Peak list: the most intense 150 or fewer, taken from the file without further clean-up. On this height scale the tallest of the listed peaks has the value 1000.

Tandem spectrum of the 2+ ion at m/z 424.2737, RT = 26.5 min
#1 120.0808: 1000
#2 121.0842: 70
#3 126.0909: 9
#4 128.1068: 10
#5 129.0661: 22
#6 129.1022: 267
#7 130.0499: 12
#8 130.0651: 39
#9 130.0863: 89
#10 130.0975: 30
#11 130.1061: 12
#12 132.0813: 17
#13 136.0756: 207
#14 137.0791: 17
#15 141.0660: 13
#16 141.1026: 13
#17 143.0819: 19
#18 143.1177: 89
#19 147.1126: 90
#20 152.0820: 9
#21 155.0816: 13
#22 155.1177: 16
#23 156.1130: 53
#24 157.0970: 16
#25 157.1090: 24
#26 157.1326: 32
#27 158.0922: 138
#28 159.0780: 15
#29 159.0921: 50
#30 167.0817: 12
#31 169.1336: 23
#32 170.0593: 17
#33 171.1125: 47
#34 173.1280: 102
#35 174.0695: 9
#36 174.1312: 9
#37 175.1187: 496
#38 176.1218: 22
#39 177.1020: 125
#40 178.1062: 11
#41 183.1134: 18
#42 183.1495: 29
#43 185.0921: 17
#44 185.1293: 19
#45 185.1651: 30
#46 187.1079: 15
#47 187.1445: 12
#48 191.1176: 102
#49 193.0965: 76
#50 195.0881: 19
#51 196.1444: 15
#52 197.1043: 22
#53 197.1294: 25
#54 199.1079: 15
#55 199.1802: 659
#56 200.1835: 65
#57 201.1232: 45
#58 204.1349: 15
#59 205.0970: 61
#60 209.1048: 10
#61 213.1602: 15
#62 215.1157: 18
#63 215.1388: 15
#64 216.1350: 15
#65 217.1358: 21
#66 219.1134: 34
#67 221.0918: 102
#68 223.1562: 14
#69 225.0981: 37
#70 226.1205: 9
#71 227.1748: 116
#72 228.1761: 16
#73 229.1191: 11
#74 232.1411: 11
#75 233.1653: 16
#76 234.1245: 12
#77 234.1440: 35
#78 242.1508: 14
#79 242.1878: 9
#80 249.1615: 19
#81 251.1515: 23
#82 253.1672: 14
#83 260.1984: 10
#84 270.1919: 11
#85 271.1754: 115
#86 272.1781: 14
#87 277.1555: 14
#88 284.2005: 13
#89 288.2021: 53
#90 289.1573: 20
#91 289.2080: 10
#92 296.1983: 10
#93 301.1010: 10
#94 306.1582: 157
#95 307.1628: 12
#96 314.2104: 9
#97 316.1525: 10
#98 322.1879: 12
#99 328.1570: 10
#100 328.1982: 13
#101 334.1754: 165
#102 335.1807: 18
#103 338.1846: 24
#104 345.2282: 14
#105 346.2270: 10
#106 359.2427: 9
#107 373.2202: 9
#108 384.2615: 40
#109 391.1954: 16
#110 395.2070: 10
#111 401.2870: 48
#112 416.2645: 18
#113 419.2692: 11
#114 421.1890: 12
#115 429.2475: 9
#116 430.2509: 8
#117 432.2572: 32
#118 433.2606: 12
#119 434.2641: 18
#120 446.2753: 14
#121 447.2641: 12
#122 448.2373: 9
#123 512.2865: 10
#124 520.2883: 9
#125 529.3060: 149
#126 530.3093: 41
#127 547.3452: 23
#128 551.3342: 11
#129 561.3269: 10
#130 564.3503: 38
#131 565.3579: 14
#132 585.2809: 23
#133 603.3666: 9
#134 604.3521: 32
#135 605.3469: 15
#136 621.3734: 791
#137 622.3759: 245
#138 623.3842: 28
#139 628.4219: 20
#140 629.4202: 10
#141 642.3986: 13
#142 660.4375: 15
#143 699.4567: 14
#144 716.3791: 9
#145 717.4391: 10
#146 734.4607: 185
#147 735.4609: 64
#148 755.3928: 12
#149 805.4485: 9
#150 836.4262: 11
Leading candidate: IIGYLLR
Confidence in the match: low
Other possibilities: LLGYLLR - low
Neutral mass: 846.533 Da
Fragment assignments (top candidate): y5 = 621.3734, a2 = 199.1802, y1 = 175.1187, y5 13C = 622.3759, immonium Y = 136.0756, y6 = 734.4607, int IGY = 334.1754, y1-NH3 = 158.0922, b2 = 227.1748, y2-NH3 = 271.1754, int GY = 221.0918, int IG-CO = 143.1177, int GY-CO = 193.0965, a2 13C = 200.1835, y6 13C = 735.4609, y2 = 288.2021, y3 = 401.2870, int IG = 171.1125, y3-NH3 = 384.2615, y4 = 564.3503, y5-NH3 = 604.3521, y5 13C2 = 623.3842, y1-H2O = 157.1090, y1 13C = 176.1218, int YL-CO = 249.1615, int IGY 13C = 335.1807, immonium Y 13C = 137.0791, b2 13C = 228.1761, int YL = 277.1555, y2-NH3 13C = 272.1781, y4 13C = 565.3579, b3 = 284.2005, b4 = 447.2641, y2-H2O = 270.1919, y6-NH3 = 717.4391, y2 13C = 289.2080, b4-H2O = 429.2475

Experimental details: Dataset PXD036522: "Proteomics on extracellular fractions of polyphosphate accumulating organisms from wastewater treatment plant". Digest: trypsin. MS2 spectra: HCD, acquired on Q Exactive.